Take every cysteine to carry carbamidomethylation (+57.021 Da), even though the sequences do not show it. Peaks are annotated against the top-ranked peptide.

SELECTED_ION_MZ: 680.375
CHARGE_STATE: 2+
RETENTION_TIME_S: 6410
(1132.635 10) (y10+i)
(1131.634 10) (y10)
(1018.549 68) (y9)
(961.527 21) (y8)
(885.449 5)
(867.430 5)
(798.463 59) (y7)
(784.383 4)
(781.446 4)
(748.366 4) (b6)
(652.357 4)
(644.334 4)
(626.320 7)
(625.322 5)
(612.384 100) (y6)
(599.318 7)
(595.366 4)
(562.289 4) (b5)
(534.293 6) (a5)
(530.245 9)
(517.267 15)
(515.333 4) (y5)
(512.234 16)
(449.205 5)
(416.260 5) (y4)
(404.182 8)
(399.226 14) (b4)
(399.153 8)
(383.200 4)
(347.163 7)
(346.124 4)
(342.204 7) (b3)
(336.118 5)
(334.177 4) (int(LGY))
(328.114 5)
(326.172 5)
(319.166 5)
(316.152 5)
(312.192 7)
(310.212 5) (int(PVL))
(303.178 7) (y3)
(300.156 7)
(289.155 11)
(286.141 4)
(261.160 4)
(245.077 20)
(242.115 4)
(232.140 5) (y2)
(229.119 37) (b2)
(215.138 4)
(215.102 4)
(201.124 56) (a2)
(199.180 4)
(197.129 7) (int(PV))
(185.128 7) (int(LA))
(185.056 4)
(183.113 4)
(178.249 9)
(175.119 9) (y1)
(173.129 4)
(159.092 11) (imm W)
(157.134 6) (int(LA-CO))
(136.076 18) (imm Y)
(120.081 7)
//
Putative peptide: DLLGYWPVLAGR [near certain]
Modified residues: none

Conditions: Sample organism: Moorella thermoacetica ATCC 39073. The sample: strain: ATCC 39073. The peptides come from proteins digested with trypsin. MS2 spectra: HCD, acquired on Orbitrap Fusion Lumos.